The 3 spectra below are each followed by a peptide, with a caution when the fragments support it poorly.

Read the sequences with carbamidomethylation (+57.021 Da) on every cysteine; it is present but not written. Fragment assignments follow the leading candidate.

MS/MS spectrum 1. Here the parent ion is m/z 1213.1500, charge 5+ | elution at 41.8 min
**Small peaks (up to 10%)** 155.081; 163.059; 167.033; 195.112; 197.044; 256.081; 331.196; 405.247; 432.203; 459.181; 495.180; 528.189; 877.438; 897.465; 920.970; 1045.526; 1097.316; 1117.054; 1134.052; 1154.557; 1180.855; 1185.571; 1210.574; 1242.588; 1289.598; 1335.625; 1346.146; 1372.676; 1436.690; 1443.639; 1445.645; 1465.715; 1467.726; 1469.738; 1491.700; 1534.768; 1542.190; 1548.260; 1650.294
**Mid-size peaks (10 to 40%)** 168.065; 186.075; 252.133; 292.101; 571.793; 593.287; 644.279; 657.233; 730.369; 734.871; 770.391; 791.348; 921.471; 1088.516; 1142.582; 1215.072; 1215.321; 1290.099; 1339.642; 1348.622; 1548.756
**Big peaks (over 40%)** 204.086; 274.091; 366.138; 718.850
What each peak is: no assignments
Proposed peptide: unknown
Neutral mass: 6060.714 Da

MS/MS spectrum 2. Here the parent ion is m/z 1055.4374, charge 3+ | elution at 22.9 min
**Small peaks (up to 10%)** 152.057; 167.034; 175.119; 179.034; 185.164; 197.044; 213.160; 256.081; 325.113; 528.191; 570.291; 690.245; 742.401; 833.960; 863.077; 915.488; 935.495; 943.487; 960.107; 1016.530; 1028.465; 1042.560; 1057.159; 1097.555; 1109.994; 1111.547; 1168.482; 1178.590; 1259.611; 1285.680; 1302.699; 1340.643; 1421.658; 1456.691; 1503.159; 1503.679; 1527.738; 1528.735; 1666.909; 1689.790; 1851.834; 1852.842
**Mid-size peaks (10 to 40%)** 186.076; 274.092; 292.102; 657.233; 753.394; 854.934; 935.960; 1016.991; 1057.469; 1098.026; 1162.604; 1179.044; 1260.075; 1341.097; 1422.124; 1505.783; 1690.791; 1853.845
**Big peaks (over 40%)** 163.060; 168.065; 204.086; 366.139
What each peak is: no assignments
Proposed peptide: no reliable match
Neutral mass: 3163.290 Da

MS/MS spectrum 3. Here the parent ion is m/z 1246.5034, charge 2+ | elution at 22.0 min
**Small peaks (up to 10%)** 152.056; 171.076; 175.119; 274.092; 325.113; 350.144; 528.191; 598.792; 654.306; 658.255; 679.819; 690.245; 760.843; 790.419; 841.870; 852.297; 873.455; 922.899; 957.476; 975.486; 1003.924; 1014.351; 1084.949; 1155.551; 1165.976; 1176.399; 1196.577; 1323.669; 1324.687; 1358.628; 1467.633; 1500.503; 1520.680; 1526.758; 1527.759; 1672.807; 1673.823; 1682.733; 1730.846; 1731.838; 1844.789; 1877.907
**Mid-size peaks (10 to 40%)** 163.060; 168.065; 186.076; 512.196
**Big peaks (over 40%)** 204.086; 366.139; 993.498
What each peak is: no assignments
Proposed peptide: none found
Neutral mass: 2490.992 Da

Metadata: Digestion enzyme: trypsin. The method of fragmentation was HCD.